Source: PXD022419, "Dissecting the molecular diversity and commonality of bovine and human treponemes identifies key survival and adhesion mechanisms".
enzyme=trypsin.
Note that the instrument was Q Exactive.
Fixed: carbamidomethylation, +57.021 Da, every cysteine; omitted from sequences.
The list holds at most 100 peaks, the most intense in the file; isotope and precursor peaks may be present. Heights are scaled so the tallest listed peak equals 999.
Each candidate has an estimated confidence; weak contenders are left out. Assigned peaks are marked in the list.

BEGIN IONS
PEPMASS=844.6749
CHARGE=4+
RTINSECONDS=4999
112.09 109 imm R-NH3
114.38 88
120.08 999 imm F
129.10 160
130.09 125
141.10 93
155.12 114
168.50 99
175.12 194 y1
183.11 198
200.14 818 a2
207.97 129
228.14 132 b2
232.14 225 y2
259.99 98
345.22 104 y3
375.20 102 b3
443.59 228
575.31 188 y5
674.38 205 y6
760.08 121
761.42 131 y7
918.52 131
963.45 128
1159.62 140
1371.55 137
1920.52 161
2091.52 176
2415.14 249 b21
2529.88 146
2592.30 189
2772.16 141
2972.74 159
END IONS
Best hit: NLFTELDSICKEETIFATNTSSLSVTEIGR, 90%
Mods: only the fixed ones
Elemental formula: C145H235N37O53S
Calculated mass: 3374.6552 Da
Precursor mass error: +4.5 ppm
Intensity explained: 54%
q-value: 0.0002
From protein: 3-hydroxybutyryl-CoA dehydrogenase (hbd, A0A0B7GU11)
Measured neutral mass: 3374.670 Da
Order taken from the database: N1-L2, T4-S21, S22-L23, T26-E27